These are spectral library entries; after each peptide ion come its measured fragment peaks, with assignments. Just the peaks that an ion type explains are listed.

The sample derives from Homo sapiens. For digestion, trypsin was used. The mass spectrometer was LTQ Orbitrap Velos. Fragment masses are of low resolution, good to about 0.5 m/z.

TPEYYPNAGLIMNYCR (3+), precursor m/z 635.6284
278.0;8 (y2) | 343.5;4 (y5++) |
400.1;18 (y6++) | 441.1;11 (y3) |
442.2;2 (y3 isotope) | 456.6;4 (y7++) |
468.8;3 (b8++) | 485.3;5 (y8++) |
497.1;6 (b9++) | 538.2;3 (y4-NH3) |
553.9;60 (b10++) | 555.1;45 (y4) |
556.2;11 (y4 isotope) | 610.2;100 (b11++) |
654.3;3 (b5) | 669.2;9 (y5-NH3) |
670.1;3 (y5-NH3 isotope) | 675.7;27 (b12++) |
686.2;91 (y5) | 687.2;41 (y5 isotope) |
732.7;4 (b13++) | 782.3;3 (y6-NH3) |
799.3;37 (y6) | 800.3;23 (y6 isotope) |
814.6;33 (b14++) | 969.4;2 (y8) |
993.3;19 (b9) | 994.3;13 (b9 isotope) |
1088.4;3 (b10-H2O) | 1089.4;3 (b10-NH3) |
1106.4;33 (b10) | 1107.4;24 (b10 isotope) |
1219.6;7 (b11) | 1220.5;7 (b11 isotope)
Confidence: confident